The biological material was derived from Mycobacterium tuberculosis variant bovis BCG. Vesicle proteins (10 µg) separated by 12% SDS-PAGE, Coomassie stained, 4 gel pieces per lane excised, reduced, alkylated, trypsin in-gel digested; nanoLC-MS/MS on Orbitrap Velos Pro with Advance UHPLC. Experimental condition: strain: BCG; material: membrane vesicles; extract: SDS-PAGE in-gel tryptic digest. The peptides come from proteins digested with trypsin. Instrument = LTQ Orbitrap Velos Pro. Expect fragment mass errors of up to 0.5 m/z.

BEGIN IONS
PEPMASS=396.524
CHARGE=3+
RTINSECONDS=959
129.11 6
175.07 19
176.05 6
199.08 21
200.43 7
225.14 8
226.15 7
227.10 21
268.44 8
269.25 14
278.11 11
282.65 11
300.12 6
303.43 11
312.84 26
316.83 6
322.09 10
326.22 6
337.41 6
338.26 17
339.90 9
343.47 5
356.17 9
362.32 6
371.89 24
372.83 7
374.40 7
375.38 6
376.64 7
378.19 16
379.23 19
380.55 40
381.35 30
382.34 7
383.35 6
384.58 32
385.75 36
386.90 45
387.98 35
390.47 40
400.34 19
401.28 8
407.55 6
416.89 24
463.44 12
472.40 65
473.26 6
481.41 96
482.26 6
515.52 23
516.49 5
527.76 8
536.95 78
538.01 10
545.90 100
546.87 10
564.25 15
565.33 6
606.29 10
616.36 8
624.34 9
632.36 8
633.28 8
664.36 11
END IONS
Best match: PEEAHSHPQR (prob. 99%)
Chemical formula: C49H74N18O17
Bonds covered: 7 of 9
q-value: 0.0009
Source protein: Serine/threonine protein phosphatase PstP (pstP, P9WHW5)
Position in protein: 150-159
Order not shown by the fragments: A4-H5, P8-Q9
Ions assigned:
* 175.07 = y1
* 199.08 = a2
* 227.10 = b2
* 269.25 = y4^2
* 282.65 = b5^2
* 312.84 = y5^2
* 326.22 = b6^2
* 356.17 = b3
* 385.75 = b7-18^2
* 390.47 = precursor-18^3
* 400.34 = y3
* 416.89 = y7^2
* 481.41 = y8^2
* 545.90 = y9^2
* 564.25 = b5
* 565.33 = b5 13C
* 624.34 = y5